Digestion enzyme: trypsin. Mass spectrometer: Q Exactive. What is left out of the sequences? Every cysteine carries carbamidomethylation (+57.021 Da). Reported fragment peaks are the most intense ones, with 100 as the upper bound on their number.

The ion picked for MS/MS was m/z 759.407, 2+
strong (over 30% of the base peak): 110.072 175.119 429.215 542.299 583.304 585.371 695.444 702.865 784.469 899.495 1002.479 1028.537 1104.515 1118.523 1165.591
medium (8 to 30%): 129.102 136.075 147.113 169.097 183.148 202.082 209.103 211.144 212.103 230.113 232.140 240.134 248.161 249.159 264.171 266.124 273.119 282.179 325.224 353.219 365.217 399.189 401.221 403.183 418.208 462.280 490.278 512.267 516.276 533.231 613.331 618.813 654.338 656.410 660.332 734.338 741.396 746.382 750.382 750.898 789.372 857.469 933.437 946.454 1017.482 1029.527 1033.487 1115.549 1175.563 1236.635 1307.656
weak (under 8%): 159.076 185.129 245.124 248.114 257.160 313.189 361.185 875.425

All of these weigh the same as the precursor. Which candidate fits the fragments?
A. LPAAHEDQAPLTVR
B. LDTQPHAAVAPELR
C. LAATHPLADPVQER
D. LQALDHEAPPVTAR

A, peptide LPAAHEDQAPLTVR. b and y ions that find a matching peak: 19 for A, 2 for B, 3 for C and 3 for D.

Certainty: near certain
Ions assigned: {"y13++": 702.865, "y1": 175.119, "y9": 1028.537, "y10++": 583.304, "y10": 1165.591, "imm. H": 110.072, "y8": 899.495, "y5": 585.371, "y7": 784.469, "internal PAA": 240.134, "b2": 211.144, "b4": 353.219, "y12": 1307.656, "y11++": 618.813, "a2": 183.148, "b3": 282.179, "b5": 490.278, "y12++": 654.338, "b3-H2O": 264.171, "precursor-NH3++": 750.898, "y11": 1236.635, "y6": 656.410, "b9": 933.437, "a5": 462.280, "b7": 734.338, "internal PA": 169.097, "a4": 325.224, "internal AH": 209.103, "y2-NH3": 257.160}
Probable co-eluting peptide: ASALAASAESAEQVGR (2+, m/z 759.38): b2 159.076, b3 230.113, y2 232.140, y7 746.382, y8 875.425, y9 946.454, y10 1033.487, y12 1175.563